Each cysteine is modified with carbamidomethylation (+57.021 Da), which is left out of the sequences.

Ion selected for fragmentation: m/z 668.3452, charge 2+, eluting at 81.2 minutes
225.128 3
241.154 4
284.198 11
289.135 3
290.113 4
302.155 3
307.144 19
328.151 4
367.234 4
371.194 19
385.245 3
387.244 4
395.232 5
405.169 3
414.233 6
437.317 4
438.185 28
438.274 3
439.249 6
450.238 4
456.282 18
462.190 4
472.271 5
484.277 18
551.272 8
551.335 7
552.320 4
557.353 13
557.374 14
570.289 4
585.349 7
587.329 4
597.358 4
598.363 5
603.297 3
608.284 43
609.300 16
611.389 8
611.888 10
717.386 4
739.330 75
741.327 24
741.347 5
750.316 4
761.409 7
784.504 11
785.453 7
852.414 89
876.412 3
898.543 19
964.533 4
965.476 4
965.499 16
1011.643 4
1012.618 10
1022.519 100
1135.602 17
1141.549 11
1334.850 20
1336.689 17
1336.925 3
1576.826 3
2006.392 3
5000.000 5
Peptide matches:
1. AEIGLLMGLMCK (prob. 0.99)
Modifications: only the fixed ones
Molecular formula: C57H102N14O16S3
Monoisotopic mass: 1334.6760 Da
Explained intensity: 60%
Cleavages seen: 9 of 11
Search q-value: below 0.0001
Observed mass: 1334.676 Da
Order not shown by the fragments: A1-E2, C11-K12
Peak identities:
y9 1022.519
y7 852.414
y6 739.330
y5 608.284
y3 438.185
y2 307.144
b4 371.194
a5 456.282
b5 484.277
y10 1135.602
y8 965.499
IGL internal 284.198
y4 551.272
y2-NH3 290.113
b6 597.358
y2-H2O 289.135
LMG internal 302.155

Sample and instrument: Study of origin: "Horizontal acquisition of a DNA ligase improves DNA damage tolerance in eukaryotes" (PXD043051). Sample source (organism): Adineta vaga. Conditions of this sample: material: whole animal soluble protein extract. Cleavage enzyme: trypsin. Instrument of acquisition: timsTOF Pro.